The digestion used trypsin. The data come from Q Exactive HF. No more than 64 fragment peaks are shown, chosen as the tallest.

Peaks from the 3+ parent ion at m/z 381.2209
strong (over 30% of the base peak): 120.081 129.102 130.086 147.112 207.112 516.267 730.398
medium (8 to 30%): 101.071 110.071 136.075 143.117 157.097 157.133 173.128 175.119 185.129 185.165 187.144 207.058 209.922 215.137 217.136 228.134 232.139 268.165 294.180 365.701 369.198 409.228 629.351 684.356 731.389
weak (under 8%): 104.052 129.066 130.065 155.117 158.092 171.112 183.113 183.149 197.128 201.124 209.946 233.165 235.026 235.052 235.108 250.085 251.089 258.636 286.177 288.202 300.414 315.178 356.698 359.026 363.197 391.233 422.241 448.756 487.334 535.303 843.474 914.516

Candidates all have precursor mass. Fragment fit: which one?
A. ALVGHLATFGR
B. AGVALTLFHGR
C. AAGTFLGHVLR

B
Matched b and y ion counts: 3 for A, 14 for B and 2 for C.

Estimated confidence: 0.99
Fragment assignments: a2+ at 101.071; H immonium at 110.071; F immonium at 120.081; b2+ at 129.066; y1-NH3+ at 158.092; y1+ at 175.119; b3+ at 228.134; y2+ at 232.139; y4++ at 258.636; internal-ALT-H2O at 268.165; internal-ALT at 286.177; y5++ at 315.178; y6-H2O++ at 356.698; y6++ at 365.701; y3+ at 369.198; y7++ at 422.241; y8-H2O++ at 448.756; y4+ at 516.267; y5+ at 629.351; y6+ at 730.398; y7+ at 843.474; y8+ at 914.516